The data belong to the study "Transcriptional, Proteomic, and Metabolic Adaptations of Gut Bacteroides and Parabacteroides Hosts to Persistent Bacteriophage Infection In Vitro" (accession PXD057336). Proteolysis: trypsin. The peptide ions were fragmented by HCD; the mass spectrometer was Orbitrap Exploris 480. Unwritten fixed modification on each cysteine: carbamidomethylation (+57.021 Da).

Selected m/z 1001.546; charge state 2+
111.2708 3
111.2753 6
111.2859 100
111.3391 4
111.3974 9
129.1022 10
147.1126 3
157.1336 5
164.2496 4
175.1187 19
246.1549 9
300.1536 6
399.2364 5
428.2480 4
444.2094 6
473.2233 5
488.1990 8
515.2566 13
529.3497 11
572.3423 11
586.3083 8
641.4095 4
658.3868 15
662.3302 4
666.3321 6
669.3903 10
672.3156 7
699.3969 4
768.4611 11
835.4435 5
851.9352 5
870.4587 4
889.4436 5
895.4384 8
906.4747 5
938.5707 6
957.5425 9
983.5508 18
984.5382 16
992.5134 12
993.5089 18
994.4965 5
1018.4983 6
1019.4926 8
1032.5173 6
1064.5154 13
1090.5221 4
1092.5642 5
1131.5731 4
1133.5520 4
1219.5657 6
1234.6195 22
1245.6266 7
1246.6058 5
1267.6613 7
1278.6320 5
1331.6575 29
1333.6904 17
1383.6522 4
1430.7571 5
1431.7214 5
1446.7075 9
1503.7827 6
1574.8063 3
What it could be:
  KIADAGIVGLGGACFPTQVK [90%]
Modified residues: only the fixed ones
Formula: C89H148N24O26S
Share of listed intensity explained: 20%
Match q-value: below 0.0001
Measured neutral mass: 2001.077 Da
Assigned peaks:
  147.1126 y1
  572.3423 y5
  1064.5154 y10
  1234.6195 y12
  1333.6904 y13
  1503.7827 y15
  1574.8063 y16
  428.2480 b4
  669.3903 b7
  768.4611 b8
  938.5707 b10
  1430.7571 b15
  129.1022 y1-18
Likely also present: AIDLTNKNIELNFPGDAR, 2+, precursor 1001.03. Ions: y1 175.1187, y2 246.1549, b3 300.1536, y5 515.2566, b9 983.5508, y9 1018.4983, y10 1131.5731, y11 1245.6266